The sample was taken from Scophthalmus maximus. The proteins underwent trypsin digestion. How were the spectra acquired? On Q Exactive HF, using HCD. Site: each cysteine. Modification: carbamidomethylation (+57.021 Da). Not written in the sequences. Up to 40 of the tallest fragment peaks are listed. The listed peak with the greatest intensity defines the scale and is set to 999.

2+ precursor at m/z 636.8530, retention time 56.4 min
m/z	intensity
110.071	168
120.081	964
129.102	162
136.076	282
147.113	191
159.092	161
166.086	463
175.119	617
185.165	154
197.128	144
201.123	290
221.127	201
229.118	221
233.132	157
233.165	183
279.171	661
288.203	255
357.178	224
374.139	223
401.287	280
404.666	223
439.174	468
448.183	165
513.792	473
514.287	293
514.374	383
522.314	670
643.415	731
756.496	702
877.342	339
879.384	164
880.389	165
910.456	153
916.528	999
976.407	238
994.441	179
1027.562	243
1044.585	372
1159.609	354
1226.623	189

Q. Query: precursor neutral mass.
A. Evaluating 2 × (m/z − 1.00728) gives 1271.691 Da.

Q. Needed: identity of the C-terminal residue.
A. Arginine, written R.

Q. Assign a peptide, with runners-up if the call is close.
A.
1) LDQCLELLIR (99%)

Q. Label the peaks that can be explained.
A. 175.12 = y1, 201.12 = a2, 229.12 = b2, 288.20 = y2, 357.18 = b3, 401.29 = y3, 513.79 = y8-H2O++, 514.29 = y8-NH3++, 514.37 = y4, 643.42 = y5, 756.50 = y6, 916.53 = y7, 1027.56 = y8-NH3, 1044.59 = y8, 1159.61 = y9

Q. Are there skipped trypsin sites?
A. No site was missed.

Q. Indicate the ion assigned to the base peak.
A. m/z 916.528 corresponds to y7, i.e. the last 7 residues (CLELLIR), charge 1+.

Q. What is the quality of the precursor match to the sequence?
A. We calculate m/z 636.8527, so the error is +0.5 ppm.